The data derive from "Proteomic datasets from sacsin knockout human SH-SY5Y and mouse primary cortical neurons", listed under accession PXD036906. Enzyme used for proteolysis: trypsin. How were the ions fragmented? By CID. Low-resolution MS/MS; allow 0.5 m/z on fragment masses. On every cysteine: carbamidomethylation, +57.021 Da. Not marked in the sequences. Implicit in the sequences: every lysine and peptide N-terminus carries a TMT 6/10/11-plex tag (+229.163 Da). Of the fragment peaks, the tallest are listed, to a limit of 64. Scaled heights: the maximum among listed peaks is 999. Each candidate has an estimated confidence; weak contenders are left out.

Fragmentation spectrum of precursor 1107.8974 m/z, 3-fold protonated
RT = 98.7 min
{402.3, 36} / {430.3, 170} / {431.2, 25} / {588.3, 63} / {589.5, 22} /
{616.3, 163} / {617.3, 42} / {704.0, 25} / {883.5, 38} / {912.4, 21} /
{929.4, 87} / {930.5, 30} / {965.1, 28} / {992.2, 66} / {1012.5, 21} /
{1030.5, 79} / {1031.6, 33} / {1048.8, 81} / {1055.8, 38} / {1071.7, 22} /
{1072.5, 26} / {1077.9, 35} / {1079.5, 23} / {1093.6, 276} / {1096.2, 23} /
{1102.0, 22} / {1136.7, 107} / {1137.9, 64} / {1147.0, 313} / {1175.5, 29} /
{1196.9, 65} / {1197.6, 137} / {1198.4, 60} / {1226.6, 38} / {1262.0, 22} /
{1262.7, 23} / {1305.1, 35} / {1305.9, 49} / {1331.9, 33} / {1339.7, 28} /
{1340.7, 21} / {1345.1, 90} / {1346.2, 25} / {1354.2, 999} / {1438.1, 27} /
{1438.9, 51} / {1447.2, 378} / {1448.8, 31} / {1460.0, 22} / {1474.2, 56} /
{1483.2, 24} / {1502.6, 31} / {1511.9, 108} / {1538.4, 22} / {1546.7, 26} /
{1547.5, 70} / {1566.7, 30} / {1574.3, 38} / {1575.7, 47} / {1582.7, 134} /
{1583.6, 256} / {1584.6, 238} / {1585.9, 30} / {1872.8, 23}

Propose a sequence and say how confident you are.
#1 AEWPSETPVLCQQCGGRPGVTFTSAK | 99%

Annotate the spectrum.
y24++ = 1447.2, y19++ = 1147.0, b17++ = 1093.6, b2+ = 430.3, b3+ = 616.3, y20++ = 1197.6, y9+ = 1136.7, y23-NH3++ or y23-H2O++ = 1345.1, b6+ = 929.4, y17++ = 1048.8, b7+ = 1030.5, y16++ = 992.2, a3+ = 588.3, y6+ = 883.5, b9+ = 1226.6, a2+ = 402.3, y22++ = 1305.1, b7+ M+1 = 1031.6, b6+ M+1 = 930.5, y13+ = 1566.7, b10+ = 1339.7, y12++ = 704.0, b2+ M+1 = 431.2, b10+ M+1 = 1340.7, b7-H2O+ = 1012.5